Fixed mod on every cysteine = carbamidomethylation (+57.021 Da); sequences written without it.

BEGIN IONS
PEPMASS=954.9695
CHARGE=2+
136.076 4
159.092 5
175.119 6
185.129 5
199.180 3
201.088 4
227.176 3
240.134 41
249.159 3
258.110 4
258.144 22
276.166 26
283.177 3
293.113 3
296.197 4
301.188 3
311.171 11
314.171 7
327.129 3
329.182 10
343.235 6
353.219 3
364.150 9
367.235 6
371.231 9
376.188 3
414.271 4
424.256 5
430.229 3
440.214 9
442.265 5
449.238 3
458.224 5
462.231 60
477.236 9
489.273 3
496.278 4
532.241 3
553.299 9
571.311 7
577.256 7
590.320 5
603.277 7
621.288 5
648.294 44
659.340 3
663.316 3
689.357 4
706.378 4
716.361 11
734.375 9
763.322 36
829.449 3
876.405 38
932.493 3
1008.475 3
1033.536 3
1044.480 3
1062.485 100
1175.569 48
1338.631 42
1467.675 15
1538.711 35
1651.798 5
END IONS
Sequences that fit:
- GSIIAEYIWIDADGETR - 99%
Modified residues: none; Molecular formula: C85H129N21O29; Calculated monoisotopic mass: 1907.9265 Da; Error: -1.1 ppm; Bond coverage: 13 of 16; Precursor neutral mass: 1907.924 Da; Order not shown by the fragments: G1-I3, G14-E15
Fragment matches: {"1062.485": "y9", "462.231": "y4", "1175.569": "y10", "648.294": "y6", "1338.631": "y11", "240.134": "b3-H2O", "876.405": "y8", "763.322": "y7", "1538.711": "y13", "276.166": "y2", "258.144": "b3", "1467.675": "y12", "716.361": "b7-H2O", "364.150": "internal-AEY", "553.299": "b6-H2O", "477.236": "internal-IAEY", "371.231": "b4", "734.375": "b7", "314.171": "internal-IAE", "577.256": "y5", "571.311": "b6", "175.119": "y1", "343.235": "a4", "159.092": "imm(W)", "185.129": "internal-IA", "424.256": "b5-H2O", "1651.798": "y14", "442.265": "b5", "414.271": "a5", "136.076": "imm(Y)", "201.088": "internal-AE", "706.378": "a7", "199.180": "internal-II-CO", "1033.536": "b9", "1044.480": "y9-H2O", "293.113": "internal-EY", "227.176": "internal-II", "353.219": "b4-H2O", "829.449": "b8-H2O"}

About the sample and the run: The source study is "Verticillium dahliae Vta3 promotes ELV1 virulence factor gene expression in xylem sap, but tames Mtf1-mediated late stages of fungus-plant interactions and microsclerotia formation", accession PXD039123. The sample was prepared from Verticillium dahliae JR2. The study examines how the transcription factor Vta3 of the tomato wilt fungus Verticillium dahliae controls virulence genes and the regulator Mtf1. For proteomics, GFP-Trap pull-downs from the wild type, a free-GFP strain and a Vta3-GFP strain tested whether Mtf1 co-purifies with Vta3. Recorded for this sample: strain: JR2; material: mycelium; medium: potato dextrose medium; time: 5 days growth; extract: GFP-Trap pull-down eluate. The digesting enzyme was trypsin. Mass spectrometer used: Q Exactive HF. Charge deconvolution was applied to those fragments whose charge was readable.